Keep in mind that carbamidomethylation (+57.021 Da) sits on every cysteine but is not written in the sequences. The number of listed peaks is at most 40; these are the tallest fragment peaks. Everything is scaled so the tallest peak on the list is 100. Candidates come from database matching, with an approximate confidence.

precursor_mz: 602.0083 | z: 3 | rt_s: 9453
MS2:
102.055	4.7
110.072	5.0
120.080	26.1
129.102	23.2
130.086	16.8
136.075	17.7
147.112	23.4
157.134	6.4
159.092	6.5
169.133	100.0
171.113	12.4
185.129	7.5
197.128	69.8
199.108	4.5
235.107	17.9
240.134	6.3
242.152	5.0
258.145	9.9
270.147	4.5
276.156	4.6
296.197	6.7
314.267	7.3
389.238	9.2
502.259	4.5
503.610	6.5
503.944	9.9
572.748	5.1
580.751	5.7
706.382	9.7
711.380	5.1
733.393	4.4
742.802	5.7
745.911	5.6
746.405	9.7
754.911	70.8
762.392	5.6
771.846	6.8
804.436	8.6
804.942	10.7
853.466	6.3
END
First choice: VPVPTGSLTELVTVLEK, carrying a sodium ion in place of a proton (+21.982 Da) at an undetermined site
Estimated confidence: tentative, 40%
Other contenders: none of these - tentative, 60%
Ion assignments:
- 102.055: immonium E
- 129.102: y1-H2O
- 130.086: y1-NH3
- 147.112: y1
- 169.133: a2
- 171.113: int. PT-CO
- 197.128: b2
- 199.108: int. PT
- 258.145: y2-H2O
- 276.156: y2
- 296.197: b3
- 389.238: y3
- 503.610: y14³⁺
- 503.944: y14³⁺ isotope
- 706.382: y13²⁺
- 745.911: y14-H2O²⁺
- 746.405: y14-NH3²⁺
- 754.911: y14²⁺
- 804.436: y15²⁺
- 804.942: y15²⁺ isotope

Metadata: The peptides result from digestion with trypsin. Recorded with HCD fragmentation (instrument: Q Exactive).